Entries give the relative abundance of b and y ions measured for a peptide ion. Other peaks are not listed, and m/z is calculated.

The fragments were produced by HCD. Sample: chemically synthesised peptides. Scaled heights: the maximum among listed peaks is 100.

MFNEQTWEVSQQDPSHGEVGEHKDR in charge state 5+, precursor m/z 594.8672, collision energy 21
mz:175.119 int:2.3 = y1
mz:278.154 int:2.1 = y4^2
mz:279.116 int:5.0 = b2
mz:420.720 int:2.6 = y7^2
mz:449.885 int:2.5 = y12^3
mz:488.227 int:5.0 = y13^3
mz:513.752 int:3.0 = y9^2
mz:522.202 int:2.9 = b4
mz:530.913 int:9.1 = y14^3
mz:573.600 int:12.9 = y15^3
mz:602.610 int:100.0 = y16^3
mz:635.633 int:59.3 = y17^3
mz:650.260 int:8.6 = b5
mz:674.324 int:20.8 = y12^2
mz:678.647 int:38.1 = y18^3
mz:731.837 int:5.0 = y13^2
mz:740.674 int:8.7 = y19^3
mz:751.308 int:15.8 = b6
mz:774.356 int:3.4 = y20^3
mz:795.866 int:7.1 = y14^2
mz:903.412 int:7.3 = y16^2
mz:937.387 int:4.4 = b7
mz:1066.430 int:9.9 = b8

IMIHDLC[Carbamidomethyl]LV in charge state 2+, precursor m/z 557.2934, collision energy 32
mz:118.086 int:33.1 = y1
mz:231.170 int:28.5 = y2
mz:245.132 int:9.0 = b2
mz:305.655 int:2.9 = b5^2
mz:358.216 int:0.8 = b3
mz:362.197 int:3.9 = b6^2
mz:391.201 int:2.9 = y3
mz:442.212 int:7.4 = b7^2
mz:495.275 int:11.7 = b4
mz:610.302 int:56.1 = b5
mz:723.386 int:58.6 = b6
mz:756.371 int:2.7 = y6
mz:869.455 int:4.2 = y7
mz:883.416 int:100.0 = b7
mz:996.501 int:13.3 = b8
mz:1000.495 int:3.4 = y8

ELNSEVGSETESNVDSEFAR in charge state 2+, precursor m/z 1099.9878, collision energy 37
mz:175.119 int:31.0 = y1
mz:243.134 int:17.9 = b2
mz:246.156 int:14.5 = y2
mz:393.224 int:35.4 = y3
mz:444.209 int:9.3 = b4
mz:522.267 int:13.1 = y4
mz:609.299 int:100.0 = y5
mz:724.326 int:27.4 = y6
mz:823.394 int:15.8 = y7
mz:937.437 int:12.5 = y8
mz:1024.469 int:35.3 = y9
mz:1153.512 int:20.6 = y10
mz:1254.560 int:31.3 = y11
mz:1383.602 int:19.7 = y12
mz:1470.634 int:14.1 = y13
mz:1527.656 int:73.5 = y14
mz:1626.724 int:20.4 = y15

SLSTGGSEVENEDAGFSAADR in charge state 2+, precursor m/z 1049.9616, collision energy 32
mz:175.119 int:35.8 = y1
mz:201.123 int:28.3 = b2
mz:288.155 int:7.5 = b3
mz:290.146 int:8.7 = y2
mz:361.183 int:19.1 = y3
mz:432.220 int:18.3 = y4
mz:503.246 int:3.5 = b6
mz:519.252 int:34.0 = y5
mz:590.278 int:3.4 = b7
mz:666.321 int:14.2 = y6
mz:719.321 int:4.0 = b8
mz:723.342 int:45.4 = y7
mz:794.379 int:67.7 = y8
mz:909.406 int:47.5 = y9
mz:1038.449 int:29.2 = y10
mz:1152.492 int:75.6 = y11
mz:1281.534 int:100.0 = y12
mz:1380.603 int:59.1 = y13
mz:1509.645 int:24.2 = y14
mz:1596.677 int:19.7 = y15
mz:1653.699 int:22.4 = y16
mz:1710.720 int:28.8 = y17
mz:1898.800 int:4.9 = y19

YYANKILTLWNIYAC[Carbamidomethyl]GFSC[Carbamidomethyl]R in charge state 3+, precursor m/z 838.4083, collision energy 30
mz:175.119 int:6.7 = y1
mz:327.134 int:14.7 = b2
mz:335.150 int:4.4 = y2
mz:393.655 int:7.2 = y6^2
mz:398.171 int:4.5 = b3
mz:422.182 int:13.7 = y3
mz:510.705 int:4.8 = y8^2
mz:569.250 int:11.9 = y4
mz:626.271 int:32.1 = y5
mz:633.848 int:8.5 = b10^2
mz:640.309 int:3.8 = b5
mz:690.869 int:17.7 = b11^2
mz:747.411 int:14.9 = b12^2
mz:753.393 int:10.1 = b6
mz:786.302 int:48.6 = y6
mz:857.339 int:72.1 = y7
mz:866.477 int:11.1 = b7
mz:967.525 int:11.8 = b8
mz:1020.403 int:100.0 = y8
mz:1080.609 int:21.9 = b9
mz:1133.487 int:17.1 = y9
mz:1247.530 int:20.4 = y10
mz:1266.688 int:4.2 = b10
mz:1380.731 int:8.5 = b11
mz:1433.609 int:6.1 = y11

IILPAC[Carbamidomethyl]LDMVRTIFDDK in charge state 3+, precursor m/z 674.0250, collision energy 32
mz:147.113 int:9.5 = y1
mz:227.175 int:78.9 = b2
mz:262.140 int:31.0 = y2
mz:340.259 int:5.8 = b3
mz:377.167 int:7.2 = y3
mz:437.312 int:0.7 = b4
mz:524.235 int:9.3 = y4
mz:562.792 int:4.5 = y9^2
mz:620.306 int:1.5 = y10^2
mz:637.319 int:1.1 = y5
mz:668.380 int:0.9 = b6
mz:676.848 int:2.9 = y11^2
mz:738.367 int:2.3 = y6
mz:756.863 int:17.7 = y12^2
mz:792.381 int:18.3 = y13^2
mz:840.908 int:100.0 = y14^2
mz:894.468 int:5.9 = y7
mz:897.450 int:34.9 = y15^2
mz:937.481 int:1.0 = b16^2
mz:953.992 int:1.4 = y16^2
mz:993.536 int:2.4 = y8
mz:1124.577 int:5.4 = y9
mz:1126.600 int:1.0 = b10
mz:1239.604 int:7.2 = y10
mz:1352.688 int:3.7 = y11
mz:1512.719 int:2.8 = y12
mz:1583.756 int:3.0 = y13

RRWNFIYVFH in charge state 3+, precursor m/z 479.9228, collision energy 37
mz:156.077 int:100.0 = y1
mz:157.108 int:1.2 = b2^2
mz:303.145 int:9.8 = y2
mz:307.169 int:2.4 = b4^2
mz:380.704 int:10.9 = b5^2
mz:402.214 int:1.8 = y3
mz:437.246 int:24.2 = b6^2
mz:518.777 int:38.6 = b7^2
mz:565.277 int:1.3 = y4
mz:568.312 int:13.7 = b8^2
mz:641.846 int:2.6 = b9^2
mz:760.400 int:2.2 = b5
mz:873.484 int:3.8 = b6
mz:1036.547 int:5.1 = b7
mz:1135.616 int:1.2 = b8

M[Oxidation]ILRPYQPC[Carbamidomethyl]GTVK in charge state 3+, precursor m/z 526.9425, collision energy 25
mz:147.113 int:5.3 = y1
mz:246.181 int:1.7 = y2
mz:261.127 int:13.6 = b2
mz:265.660 int:2.7 = b4^2
mz:314.186 int:0.7 = b5^2
mz:331.171 int:22.7 = y6^2
mz:347.229 int:0.5 = y3
mz:374.211 int:4.2 = b3
mz:395.200 int:0.2 = y7^2
mz:395.718 int:2.4 = b6^2
mz:404.250 int:1.5 = y4
mz:459.747 int:26.9 = b7^2
mz:508.273 int:0.7 = b8^2
mz:525.258 int:3.0 = y9^2
mz:530.312 int:5.7 = b4
mz:564.281 int:3.7 = y5
mz:588.289 int:0.2 = b9^2
mz:603.308 int:14.7 = y10^2
mz:659.850 int:100.0 = y11^2
mz:661.334 int:76.9 = y6
mz:667.323 int:0.8 = b11^2
mz:716.392 int:16.9 = y12^2
mz:789.392 int:1.6 = y7
mz:790.428 int:8.8 = b6
mz:918.487 int:6.2 = b7
mz:952.456 int:0.4 = y8
mz:1049.508 int:2.2 = y9

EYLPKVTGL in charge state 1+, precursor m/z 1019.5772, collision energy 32
mz:290.171 int:1.8 = y3
mz:293.113 int:17.7 = b2
mz:389.239 int:3.7 = y4
mz:406.197 int:4.8 = b3
mz:503.250 int:1.7 = b4
mz:517.334 int:6.5 = y5
mz:614.387 int:100.0 = y6
mz:631.345 int:3.6 = b5
mz:727.471 int:10.3 = y7
mz:730.413 int:34.7 = b6
mz:831.461 int:12.2 = b7
mz:888.483 int:3.1 = b8
mz:890.535 int:1.3 = y8

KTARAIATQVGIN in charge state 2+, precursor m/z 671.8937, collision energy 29
mz:133.061 int:40.3 = y1
mz:230.150 int:0.9 = b2
mz:246.145 int:16.8 = y2
mz:303.166 int:9.7 = y3
mz:402.235 int:16.0 = y4
mz:407.251 int:2.2 = b8^2
mz:457.288 int:7.4 = b4
mz:471.280 int:42.0 = b9^2
mz:520.814 int:39.2 = b10^2
mz:528.325 int:3.1 = b5
mz:530.293 int:3.2 = y5
mz:549.325 int:100.0 = b11^2
mz:605.867 int:62.3 = b12^2
mz:631.341 int:1.9 = y6
mz:641.409 int:14.3 = b6
mz:702.378 int:0.9 = y7
mz:712.446 int:12.4 = b7
mz:813.494 int:9.1 = b8
mz:941.553 int:30.2 = b9
mz:1040.621 int:23.2 = b10
mz:1097.643 int:34.0 = b11
mz:1113.637 int:1.6 = y11
mz:1210.727 int:4.2 = b12
mz:1214.685 int:2.5 = y12

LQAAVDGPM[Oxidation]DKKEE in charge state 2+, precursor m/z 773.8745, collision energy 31
mz:148.060 int:0.5 = y1
mz:242.150 int:100.0 = b2
mz:277.103 int:2.4 = y2
mz:313.187 int:59.6 = b3
mz:384.224 int:29.6 = b4
mz:405.198 int:13.1 = y3
mz:475.218 int:4.6 = y8^2
mz:483.293 int:8.2 = b5
mz:532.732 int:2.8 = y9^2
mz:533.293 int:24.3 = y4
mz:582.266 int:4.0 = y10^2
mz:598.320 int:11.6 = b6
mz:617.785 int:6.9 = y11^2
mz:635.827 int:1.7 = b12^2
mz:648.320 int:7.4 = y5
mz:653.303 int:17.5 = y12^2
mz:655.341 int:2.2 = b7
mz:700.348 int:7.9 = b13^2
mz:717.332 int:6.9 = y13^2
mz:795.355 int:1.3 = y6
mz:892.408 int:10.7 = y7
mz:949.430 int:57.6 = y8
mz:1014.456 int:2.3 = b10
mz:1064.456 int:37.6 = y9
mz:1163.525 int:19.4 = y10
mz:1234.562 int:15.7 = y11
mz:1270.646 int:1.8 = b12
mz:1305.599 int:37.5 = y12